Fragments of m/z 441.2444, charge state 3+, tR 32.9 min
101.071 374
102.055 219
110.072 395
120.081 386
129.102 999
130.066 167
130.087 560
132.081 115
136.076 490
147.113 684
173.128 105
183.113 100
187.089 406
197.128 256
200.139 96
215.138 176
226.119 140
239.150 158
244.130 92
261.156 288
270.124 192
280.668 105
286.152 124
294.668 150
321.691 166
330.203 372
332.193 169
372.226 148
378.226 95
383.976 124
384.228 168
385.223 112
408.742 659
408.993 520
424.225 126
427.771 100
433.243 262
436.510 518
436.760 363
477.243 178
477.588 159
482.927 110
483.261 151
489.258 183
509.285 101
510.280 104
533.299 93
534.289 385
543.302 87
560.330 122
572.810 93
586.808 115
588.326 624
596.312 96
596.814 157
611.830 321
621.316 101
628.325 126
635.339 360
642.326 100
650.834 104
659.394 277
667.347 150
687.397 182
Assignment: VGRFQVTTTANK
Confidence in the match: confident, 99%
Alternative assignments: none
Modified residues: none
Monoisotopic mass: 1320.7150 Da
Precursor error: -2.7 ppm
Explained intensity: 41%
Backbone bonds with an ion: 8 of 11
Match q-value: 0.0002
Species: Mus musculus
Neutral mass: 1320.711 Da
Peak annotations:
imm(Q)	101.071
imm(F)	120.081
a2	129.102
y1-NH3	130.087
y1	147.113
y2-NH3	244.130
y2	261.156
b5-NH3++	286.152
b5++	294.668
y3	332.193
y4	433.243
int(GRFQ)	489.258
y5	534.289
a5	560.330
b5	588.326
y11++	611.830
y6	635.339
b6	687.397

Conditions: The analysed material came from Mus musculus. Conditions of this sample: strain: C57BL/10J; extract: SDS lysate, MED FASP LysC and trypsin digest. The sample was digested using trypsin. Setup: Q Exactive HF, HCD.